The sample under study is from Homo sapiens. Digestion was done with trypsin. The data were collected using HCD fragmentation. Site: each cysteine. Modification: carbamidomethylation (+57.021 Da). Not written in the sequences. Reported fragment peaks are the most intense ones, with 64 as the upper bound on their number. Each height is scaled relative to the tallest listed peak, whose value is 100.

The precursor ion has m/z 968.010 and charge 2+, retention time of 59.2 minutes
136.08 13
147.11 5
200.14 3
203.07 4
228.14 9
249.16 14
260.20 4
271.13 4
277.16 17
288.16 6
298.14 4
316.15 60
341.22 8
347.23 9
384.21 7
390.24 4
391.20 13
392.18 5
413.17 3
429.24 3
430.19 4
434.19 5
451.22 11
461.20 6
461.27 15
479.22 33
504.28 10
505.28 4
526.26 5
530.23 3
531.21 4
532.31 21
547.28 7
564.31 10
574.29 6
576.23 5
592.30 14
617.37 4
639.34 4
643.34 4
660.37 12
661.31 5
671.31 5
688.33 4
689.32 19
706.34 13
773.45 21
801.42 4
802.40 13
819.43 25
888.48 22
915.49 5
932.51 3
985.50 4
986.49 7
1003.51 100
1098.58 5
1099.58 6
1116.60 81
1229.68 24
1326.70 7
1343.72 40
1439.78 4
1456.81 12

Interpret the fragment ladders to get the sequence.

From precursor m/z 968.010 and charge 2+, the neutral mass comes to 1934.005 Da.

y ions read from the C-terminal end; the starting point is water plus a proton (19.018):
y1 147.11: +128.09 = K
y2 260.20: +113.09 = L/I
y3 347.23: +87.03 = S
y4 461.27: +114.04 = N
y5 532.31: +71.04 = A
y6 660.37: +128.06 = Q
y7 773.45: +113.08 = L/I
y8 888.48: +115.03 = D
y9 1003.51: +115.03 = tentatively D
y10 1116.60: +113.09 = L/I
y11 1229.68: +113.08 = L/I
y12 1343.72: +114.04 = N
y13 1456.81: +113.09 = L/I
The whole peptide (MH+) lies 478.20 above the last y ion, matching unidentified residues

Stepping through the b ions from the N-terminus, beginning from a proton (1.007):
b2 203.07: +202.06 = possibly A + M, or D + S (order not shown)
b3 316.15: +113.08 = L/I
b4 479.22: +163.07 = Y
b5 592.30: +113.08 = L/I
b6 706.34: +114.04 = N
b7 819.43: +113.09 = L/I
b8 932.51: +113.08 = L/I

Partial sequence: (202.06 Da)LYLNLL(115.03 Da)DLQANSLK. Mass does not tell L from I, so L stands for either.

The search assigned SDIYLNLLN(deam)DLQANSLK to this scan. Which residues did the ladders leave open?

The gap of 202.06 is SD, calculated 202.059.
The gap of 115.03 is N(deam), calculated 115.027.
Total: 1934.000 Da calculated, 1934.005 Da from the precursor.

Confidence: 0.99
Explained peaks:
mz,ion
136.08,imm Y
147.11,y1
200.14,LN-CO internal
203.07,b2
228.14,LN internal
249.16,IY-CO internal
260.20,y2
277.16,IY internal
288.16,a3
298.14,b3-H2O
316.15,b3
341.22,LNL internal
347.23,y3
390.24,IYL internal
391.20,YLN internal
392.18,DIY internal
451.22,a4
461.20,b4-H2O
461.27,y4
479.22,b4
504.28,IYLN internal
532.31,y5
564.31,a5
574.29,b5-H2O
592.30,b5
643.34,y6-NH3
660.37,y6
688.33,b6-H2O
689.32,b6-NH3
706.34,b6
773.45,y7
801.42,b7-H2O
802.40,b7-NH3
819.43,b7
888.48,y8
915.49,b8-NH3
932.51,b8
985.50,y9-H2O
986.49,y9-NH3
1003.51,y9
1098.58,y10-H2O
1099.58,y10-H2O isotope
1116.60,y10
1229.68,y11
1326.70,y12-NH3
1343.72,y12
1439.78,y13-NH3
1456.81,y13